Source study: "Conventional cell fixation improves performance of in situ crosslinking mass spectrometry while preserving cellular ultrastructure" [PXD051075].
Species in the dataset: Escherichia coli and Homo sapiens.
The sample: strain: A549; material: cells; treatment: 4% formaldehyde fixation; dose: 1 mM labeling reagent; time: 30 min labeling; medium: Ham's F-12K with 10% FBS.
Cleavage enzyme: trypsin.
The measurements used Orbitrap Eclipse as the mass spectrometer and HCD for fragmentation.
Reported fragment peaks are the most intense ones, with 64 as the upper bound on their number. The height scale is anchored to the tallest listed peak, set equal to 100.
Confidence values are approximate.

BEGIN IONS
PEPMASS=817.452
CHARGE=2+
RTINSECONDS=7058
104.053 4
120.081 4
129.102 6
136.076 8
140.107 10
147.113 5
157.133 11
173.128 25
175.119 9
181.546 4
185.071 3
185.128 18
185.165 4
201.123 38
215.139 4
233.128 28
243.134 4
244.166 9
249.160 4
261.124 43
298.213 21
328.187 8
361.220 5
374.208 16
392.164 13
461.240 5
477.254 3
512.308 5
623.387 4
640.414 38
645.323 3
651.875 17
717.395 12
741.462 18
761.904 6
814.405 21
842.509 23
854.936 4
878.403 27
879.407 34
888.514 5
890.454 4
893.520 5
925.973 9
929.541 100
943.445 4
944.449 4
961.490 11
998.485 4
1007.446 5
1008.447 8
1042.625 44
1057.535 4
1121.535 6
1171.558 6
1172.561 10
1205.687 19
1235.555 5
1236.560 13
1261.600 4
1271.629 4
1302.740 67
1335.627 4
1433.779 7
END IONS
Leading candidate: TVMPYISTTPAK(+56.03)LR 0.90
Modifications: propionylation on K12; Bond coverage: 9 of 13; From protein: Integrin beta-1 (ITGB1, P05556); Position in protein: 191-204; Order not shown by the fragments: T1-V2, P10-L13
Interpreted peaks:
| m/z | ion |
|---|---|
| 104.053 | imm M |
| 136.076 | imm Y |
| 173.128 | a2 |
| 175.119 | y1 |
| 201.123 | b2 |
| 233.128 | internal PY-CO |
| 261.124 | internal PY |
| 298.213 | internal K(+56.03)L |
| 374.208 | internal PYI |
| 392.164 | internal MPY |
| 461.240 | internal PYIS |
| 623.387 | y5-NH3 |
| 640.414 | y5 |
| 651.875 | y11++ |
| 717.395 | y12++ |
| 741.462 | y6 |
| 842.509 | y7 |
| 929.541 | y8 |
| 1042.625 | y9 |
| 1205.687 | y10 |
| 1302.740 | y11 |
| 1433.779 | y12 |